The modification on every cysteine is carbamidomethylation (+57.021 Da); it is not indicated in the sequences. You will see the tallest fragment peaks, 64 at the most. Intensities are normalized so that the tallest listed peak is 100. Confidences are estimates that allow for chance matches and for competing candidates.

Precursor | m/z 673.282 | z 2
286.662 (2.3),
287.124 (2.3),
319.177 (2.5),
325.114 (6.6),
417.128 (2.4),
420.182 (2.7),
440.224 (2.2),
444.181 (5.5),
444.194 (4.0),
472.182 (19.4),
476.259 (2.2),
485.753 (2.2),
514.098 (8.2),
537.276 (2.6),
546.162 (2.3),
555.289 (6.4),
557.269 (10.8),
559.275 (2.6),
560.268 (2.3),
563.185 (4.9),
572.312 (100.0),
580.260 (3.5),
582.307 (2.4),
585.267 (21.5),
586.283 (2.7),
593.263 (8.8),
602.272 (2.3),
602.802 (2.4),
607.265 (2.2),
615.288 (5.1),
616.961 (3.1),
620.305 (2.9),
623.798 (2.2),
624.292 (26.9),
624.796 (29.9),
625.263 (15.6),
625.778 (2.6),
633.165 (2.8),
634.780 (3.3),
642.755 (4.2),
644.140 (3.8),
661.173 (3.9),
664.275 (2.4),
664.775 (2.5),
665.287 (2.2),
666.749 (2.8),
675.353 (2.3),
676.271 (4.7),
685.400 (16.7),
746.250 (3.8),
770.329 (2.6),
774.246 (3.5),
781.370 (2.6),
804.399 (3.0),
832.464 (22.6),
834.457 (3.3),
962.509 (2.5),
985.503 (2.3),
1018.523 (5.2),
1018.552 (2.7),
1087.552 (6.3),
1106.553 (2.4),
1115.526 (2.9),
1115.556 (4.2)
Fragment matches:
mz,ion
572.312,y5
624.796,p-H3PO4 2+ 13C
624.292,p-H3PO4 2+
832.464,y7
685.400,y6
593.263,y10 2+
514.098,b4
555.289,y5-NH3
1087.552,y10-H3PO4
1018.523,y9
563.185,b5-H3PO4
676.271,b6-H3PO4
661.173,b5
746.250,a6
774.246,b6
664.775,p-NH3 2+
664.275,p-H2O 2+
286.662,y5 2+
Likeliest peptide: CS(ph)GEFLPQTAR (prob. 0.99)
Modified residues: phosphorylation on S2 | Molecular formula: C53H85N16O21PS | Monoisotopic mass: 1344.5534 Da | Bonds covered: 5 of 10 | Taxon: Homo sapiens | Neutral mass: 1344.549 Da

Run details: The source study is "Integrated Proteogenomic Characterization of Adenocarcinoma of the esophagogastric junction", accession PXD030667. Sample origin: Homo sapiens. The enzyme used for digestion was trypsin. The instrument used was autoflex.